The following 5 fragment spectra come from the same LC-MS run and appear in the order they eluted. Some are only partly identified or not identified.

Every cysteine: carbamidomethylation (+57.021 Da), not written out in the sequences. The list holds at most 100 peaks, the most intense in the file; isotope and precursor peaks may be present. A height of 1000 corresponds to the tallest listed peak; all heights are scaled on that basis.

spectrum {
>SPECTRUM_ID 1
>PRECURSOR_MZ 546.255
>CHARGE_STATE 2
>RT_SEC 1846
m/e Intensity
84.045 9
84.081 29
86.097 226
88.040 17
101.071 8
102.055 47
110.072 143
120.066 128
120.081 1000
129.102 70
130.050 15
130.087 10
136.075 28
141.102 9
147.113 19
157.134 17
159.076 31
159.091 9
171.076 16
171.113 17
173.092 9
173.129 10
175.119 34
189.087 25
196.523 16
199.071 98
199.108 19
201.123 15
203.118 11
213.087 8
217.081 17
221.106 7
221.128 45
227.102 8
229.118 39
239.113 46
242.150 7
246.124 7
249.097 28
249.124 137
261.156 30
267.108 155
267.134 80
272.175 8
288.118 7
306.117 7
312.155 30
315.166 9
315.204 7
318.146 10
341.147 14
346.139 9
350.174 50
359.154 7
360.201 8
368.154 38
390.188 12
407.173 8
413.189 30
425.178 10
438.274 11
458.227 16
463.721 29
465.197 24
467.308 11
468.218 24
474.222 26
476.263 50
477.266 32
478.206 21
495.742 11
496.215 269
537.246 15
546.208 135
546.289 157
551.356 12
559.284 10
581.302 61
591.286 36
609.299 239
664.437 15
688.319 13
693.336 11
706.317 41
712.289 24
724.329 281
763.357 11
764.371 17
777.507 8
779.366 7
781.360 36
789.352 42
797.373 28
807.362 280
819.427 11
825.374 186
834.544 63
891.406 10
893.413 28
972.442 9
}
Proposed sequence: HETGAIDTFT
Posterior probability: 0.99
Mods: none
Species: Sordaria macrospora
Peptide ends: one end was not made by the enzyme
Peaks accounted for: imm(E-H2O) (84.05), imm(L/I) (86.10), imm(D) (88.04), y1-H2O (102.06), imm(H) (110.07), y1 (120.07), imm(F) (120.08), internal-TG (159.08), internal-DT-CO (189.09), internal-DT-H2O (199.07), internal-ID-CO (201.12), internal-DT (217.08), internal-ID (229.12), a2 (239.11), internal-GAI (242.15), b2-H2O (249.10), y2-H2O (249.12), b2 (267.11), y2 (267.13), internal-ETG (288.12), y3-H2O (350.17), internal-ETGA (359.15), b3 (368.15), b4-H2O (407.17), b8++ (413.19), b4 (425.18), y4-H2O (465.20), a5 (468.22), b5-H2O (478.21), b5 (496.22), parent-H2O++ (537.25), a6 (581.30), b6-H2O (591.29), b6 (609.30), b7-H2O (706.32), b7 (724.33), b8-H2O (807.36), b8 (825.37), b9 (972.44)

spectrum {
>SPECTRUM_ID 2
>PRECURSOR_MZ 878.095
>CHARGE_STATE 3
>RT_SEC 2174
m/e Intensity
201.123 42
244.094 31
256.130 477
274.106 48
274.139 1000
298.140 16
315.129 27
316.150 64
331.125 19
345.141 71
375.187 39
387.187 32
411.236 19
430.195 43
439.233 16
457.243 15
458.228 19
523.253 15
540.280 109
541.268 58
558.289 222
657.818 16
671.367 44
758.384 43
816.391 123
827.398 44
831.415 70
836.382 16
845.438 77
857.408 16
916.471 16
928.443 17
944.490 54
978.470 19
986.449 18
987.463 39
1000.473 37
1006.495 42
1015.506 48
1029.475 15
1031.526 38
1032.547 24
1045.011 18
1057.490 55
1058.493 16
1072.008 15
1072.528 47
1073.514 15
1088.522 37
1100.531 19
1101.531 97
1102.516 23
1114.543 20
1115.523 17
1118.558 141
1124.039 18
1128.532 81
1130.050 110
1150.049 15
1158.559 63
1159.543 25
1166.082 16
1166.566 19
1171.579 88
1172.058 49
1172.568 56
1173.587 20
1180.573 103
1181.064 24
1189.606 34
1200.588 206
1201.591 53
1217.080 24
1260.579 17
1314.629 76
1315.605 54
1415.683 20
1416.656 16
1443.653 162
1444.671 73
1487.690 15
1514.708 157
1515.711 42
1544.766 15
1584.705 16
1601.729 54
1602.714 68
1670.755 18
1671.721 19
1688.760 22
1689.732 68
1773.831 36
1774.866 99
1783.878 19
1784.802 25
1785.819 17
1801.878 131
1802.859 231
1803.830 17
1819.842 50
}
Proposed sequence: ISDAASDRPSTVNEASSIKVNDTPGT
Posterior probability: 0.99
Mods: none
Species: Sordaria macrospora
Peptide ends: one end was not made by the enzyme
Peaks accounted for: b2 (201.12), internal-NE (244.09), y3-H2O (256.13), y3 (274.14), b3-H2O (298.14), internal-NEA (315.13), b3 (316.15), internal-NDT (331.13), internal-SDAA (345.14), y4 (375.19), b4 (387.19), internal-VNDT (430.20), internal-KVND (457.24), b5 (458.23), b13++ (657.82), b8 (816.39), y8 (831.42), b17-NH3++ (836.38), y9 (944.49), y19-NH3++ (978.47), b10 (1000.47), b20-NH3++ (1006.50), y10 (1031.53), a11 (1073.51), b11 (1101.53), y22-H2O++ (1114.54), y11 (1118.56), y23-H2O++ (1150.05), y12-H2O (1171.58), y12 (1189.61), b12 (1200.59), b12 13C (1201.59), b13 (1314.63), y14-NH3 (1415.68), b14 (1443.65), b15 (1514.71), b15 13C (1515.71), b16-NH3 (1584.71), b16 (1601.73), b17-H2O (1670.76), b17-NH3 (1671.72), b17 (1688.76), b18-H2O (1783.88), b18-NH3 (1784.80), b18-NH3 13C (1785.82), b18 (1801.88)

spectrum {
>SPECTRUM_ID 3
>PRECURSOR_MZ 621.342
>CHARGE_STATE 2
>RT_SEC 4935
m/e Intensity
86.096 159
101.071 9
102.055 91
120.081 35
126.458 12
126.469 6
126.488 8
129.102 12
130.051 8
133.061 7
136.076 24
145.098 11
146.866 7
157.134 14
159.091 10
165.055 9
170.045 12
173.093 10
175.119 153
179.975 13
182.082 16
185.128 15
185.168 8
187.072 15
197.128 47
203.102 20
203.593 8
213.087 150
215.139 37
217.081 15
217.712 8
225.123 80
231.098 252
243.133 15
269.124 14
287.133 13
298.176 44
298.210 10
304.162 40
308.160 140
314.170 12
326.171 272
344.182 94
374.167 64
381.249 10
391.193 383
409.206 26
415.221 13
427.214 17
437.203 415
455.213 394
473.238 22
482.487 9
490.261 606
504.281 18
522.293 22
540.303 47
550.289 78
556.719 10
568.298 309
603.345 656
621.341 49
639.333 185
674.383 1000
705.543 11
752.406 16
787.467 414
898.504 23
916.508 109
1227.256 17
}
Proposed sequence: ELT[Dehydrated]ELAIVSER
Posterior probability: 0.85
Mods: dehydration on T3
Species: Sordaria macrospora
Peaks accounted for: imm(L/I) (86.10), a1 (102.06), internal-LA-CO (157.13), y1 (175.12), internal-LA (185.13), internal-LT[Dehydrated] (197.13), internal-T[Dehydrated]E (213.09), a2 (215.14), internal-SE (217.08), b2-H2O (225.12), b2 (243.13), y2-NH3 (287.13), a3 (298.18), internal-LAI (298.21), y2 (304.16), b3-H2O (308.16), internal-ELA (314.17), b3 (326.17), y3-NH3 (374.17), y3 (391.19), b4-H2O (437.20), b4 (455.21), y4-NH3 (473.24), y4 (490.26), a5 (540.30), b5-H2O (550.29), b5 (568.30), y5 (603.35), parent++ (621.34), b6 (639.33), y6 (674.38), y7 (787.47), y8-H2O (898.50), y8 (916.51)

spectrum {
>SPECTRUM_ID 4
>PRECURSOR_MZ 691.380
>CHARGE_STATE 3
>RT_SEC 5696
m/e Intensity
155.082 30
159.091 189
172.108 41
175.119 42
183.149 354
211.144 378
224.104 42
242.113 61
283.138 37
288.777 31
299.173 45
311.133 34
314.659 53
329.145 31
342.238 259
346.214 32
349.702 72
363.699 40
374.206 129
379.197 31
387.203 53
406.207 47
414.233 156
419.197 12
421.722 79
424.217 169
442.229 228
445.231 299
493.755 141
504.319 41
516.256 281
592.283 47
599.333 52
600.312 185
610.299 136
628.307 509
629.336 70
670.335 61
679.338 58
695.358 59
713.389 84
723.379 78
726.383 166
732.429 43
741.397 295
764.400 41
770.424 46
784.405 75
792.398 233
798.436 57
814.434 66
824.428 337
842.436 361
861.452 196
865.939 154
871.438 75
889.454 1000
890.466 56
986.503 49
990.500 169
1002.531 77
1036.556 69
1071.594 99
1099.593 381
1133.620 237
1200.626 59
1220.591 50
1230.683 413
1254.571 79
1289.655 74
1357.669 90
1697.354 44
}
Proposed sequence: PGSSLWLTPPPSHPLYPIL
Posterior probability: 0.99
Mods: none
Species: Sordaria macrospora
Peptide ends: one end was not made by the enzyme
Peaks accounted for: b2 (155.08), imm(W) (159.09), b3-H2O (224.10), b3 (242.11), b4-H2O (311.13), b4 (329.15), y3 (342.24), internal-PLY (374.21), internal-PPPS (379.20), internal-SLW (387.20), a5 (414.23), b5-H2O (424.22), b5 (442.23), internal-PPPSH (516.26), a6 (600.31), b6-H2O (610.30), b6 (628.31), internal-PPSHPL (629.34), b13-H2O++ (670.34), b13++ (679.34), b7-H2O (723.38), b7 (741.40), b15++ (784.41), b8-H2O (824.43), b8 (842.44), b16++ (865.94), b10 (1036.56), y10 (1133.62), y11 (1230.68), b13 (1357.67)

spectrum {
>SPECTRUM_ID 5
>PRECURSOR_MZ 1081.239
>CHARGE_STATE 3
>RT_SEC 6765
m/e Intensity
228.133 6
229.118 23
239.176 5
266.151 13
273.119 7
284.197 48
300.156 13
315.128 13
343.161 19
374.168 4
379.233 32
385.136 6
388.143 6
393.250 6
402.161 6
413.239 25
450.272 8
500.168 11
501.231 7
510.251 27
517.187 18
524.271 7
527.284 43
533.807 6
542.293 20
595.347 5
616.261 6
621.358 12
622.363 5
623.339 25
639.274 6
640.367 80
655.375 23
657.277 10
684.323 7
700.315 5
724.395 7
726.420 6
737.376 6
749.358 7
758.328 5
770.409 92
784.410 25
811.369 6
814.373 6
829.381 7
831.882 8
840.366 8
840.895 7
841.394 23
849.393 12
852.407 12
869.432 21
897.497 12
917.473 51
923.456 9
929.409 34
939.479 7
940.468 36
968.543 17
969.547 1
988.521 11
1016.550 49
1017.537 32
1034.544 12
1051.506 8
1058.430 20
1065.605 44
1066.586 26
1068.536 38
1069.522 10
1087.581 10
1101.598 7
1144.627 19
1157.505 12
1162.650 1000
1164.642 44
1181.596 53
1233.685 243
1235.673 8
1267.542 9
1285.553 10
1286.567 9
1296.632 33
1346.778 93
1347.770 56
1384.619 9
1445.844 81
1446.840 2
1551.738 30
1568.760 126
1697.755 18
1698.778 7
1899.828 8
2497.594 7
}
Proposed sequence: AIVENLNN[Deamidated]AQLDSNAEVVIAPPALYLDFVK
Posterior probability: 0.65
Could also be: AIVENLN[Deamidated]NAQLDSNAEVVIAPPALYLDFVK - 0.30
The peaks do not settle the modification site.
Species: Sordaria macrospora
Peaks accounted for (first sequence): internal-NL (228.13), internal-VE (229.12), internal-APP (266.15), internal-SNA (273.12), b3 (284.20), internal-AEV (300.16), internal-N[Deamidated]AQ (315.13), internal-VEN (343.16), internal-IAPP (379.23), internal-DSNA (388.14), y3 (393.25), internal-SNAE (402.16), b4 (413.24), b5-NH3 (510.25), b5 (527.28), internal-PPALY (542.29), y5 (621.36), y5 13C (622.36), b6-NH3 (623.34), b6 (640.37), b7-NH3 (737.38), y6 (784.41), b8-NH3 (852.41), b8 (869.43), y7 (897.50), b9-NH3 (923.46), b9 (940.47), y8 (968.54), y8 13C (969.55), b10-NH3 (1051.51), y9 (1065.61), b10 (1068.54), y20++ (1087.58), y10-H2O (1144.63), y10 (1162.65), b11 (1181.60), y11 (1233.69), b12 (1296.63), y12 (1346.78), y12 13C (1347.77), y13 (1445.84), y13 13C (1446.84), b15-NH3 (1551.74), b15 (1568.76)

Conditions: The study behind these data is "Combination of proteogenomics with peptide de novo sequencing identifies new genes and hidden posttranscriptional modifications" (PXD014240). Sample species: Sordaria macrospora. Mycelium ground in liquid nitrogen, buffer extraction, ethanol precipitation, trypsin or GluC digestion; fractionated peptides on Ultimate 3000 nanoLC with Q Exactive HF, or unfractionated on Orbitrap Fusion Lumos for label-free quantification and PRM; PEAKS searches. Sample details: strain: R19027 (wild type); genotype: wild type; genome: PRJNA391581; material: mycelium; time: 7 days; medium: BMM liquid medium; method: trypsin digestion, pH 8. Peptides were generated by digestion with trypsin.